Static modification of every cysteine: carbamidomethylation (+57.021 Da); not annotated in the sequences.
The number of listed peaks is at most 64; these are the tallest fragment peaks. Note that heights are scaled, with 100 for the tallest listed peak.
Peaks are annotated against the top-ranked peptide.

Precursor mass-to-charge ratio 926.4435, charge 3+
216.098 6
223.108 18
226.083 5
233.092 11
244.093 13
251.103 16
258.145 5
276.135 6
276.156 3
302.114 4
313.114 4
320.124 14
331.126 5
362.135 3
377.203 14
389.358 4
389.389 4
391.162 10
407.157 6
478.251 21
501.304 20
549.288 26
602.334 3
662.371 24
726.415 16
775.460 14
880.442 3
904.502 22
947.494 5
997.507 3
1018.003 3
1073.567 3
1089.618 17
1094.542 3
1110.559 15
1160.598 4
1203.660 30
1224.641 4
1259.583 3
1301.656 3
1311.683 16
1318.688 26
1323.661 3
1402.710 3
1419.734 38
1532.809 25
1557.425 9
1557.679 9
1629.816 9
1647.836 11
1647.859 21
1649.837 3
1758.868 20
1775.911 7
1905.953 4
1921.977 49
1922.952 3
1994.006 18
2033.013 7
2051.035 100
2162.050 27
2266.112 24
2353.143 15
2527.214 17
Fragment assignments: int. SQ (216.098), a2 (223.108), b2-H2O (233.092), int. QD (244.093), b2 (251.103), y2-H2O (258.145), int. FQ (276.135), y2 (276.156), int. TDN-H2O (313.114), b3-H2O (320.124), int. TDN (331.126), y3 (377.203), int. FQD (391.162), b4-H2O (407.157), y4 (478.251), y5 (549.288), y11++ (602.334), y6 (662.371), y7 (775.460), y8 (904.502), y18++ (997.507), y10 (1089.618), y11 (1203.660), y12-NH3 (1301.656), y12 (1318.688), y13-NH3 (1402.710), y13 (1419.734), y14 (1532.809), y15-H2O (1629.816), y15 (1647.836), y16-NH3 (1758.868), y16 (1775.911), y17-NH3 (1905.953), y17 (1922.952), y18 (1994.006), y19-H2O (2033.013), y19 (2051.035), y20-NH3 (2162.050), y21 (2266.112), y22 (2353.143), y24 (2527.214)
Best match: YSSSSSQGAFQDLTDNGKEILATTEK
Estimated confidence: 0.99
Mods: none
Molecular formula: C117H185N31O47
Theoretical neutral mass: 2776.3039 Da
Precursor mass error: +1.7 ppm
Bonds covered: 20 of 25
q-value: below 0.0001
Protein: Exo-alpha-sialidase (TPHV1_130023, A0A0B7GVJ6)
Residues: 36-61

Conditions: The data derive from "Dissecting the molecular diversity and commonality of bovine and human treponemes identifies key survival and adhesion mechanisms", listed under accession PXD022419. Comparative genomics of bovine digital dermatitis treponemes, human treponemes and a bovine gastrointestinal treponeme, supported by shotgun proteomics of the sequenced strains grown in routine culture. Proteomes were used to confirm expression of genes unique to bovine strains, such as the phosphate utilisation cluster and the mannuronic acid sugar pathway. Peptides were produced with trypsin as the protease. Mass spectrometer: Q Exactive.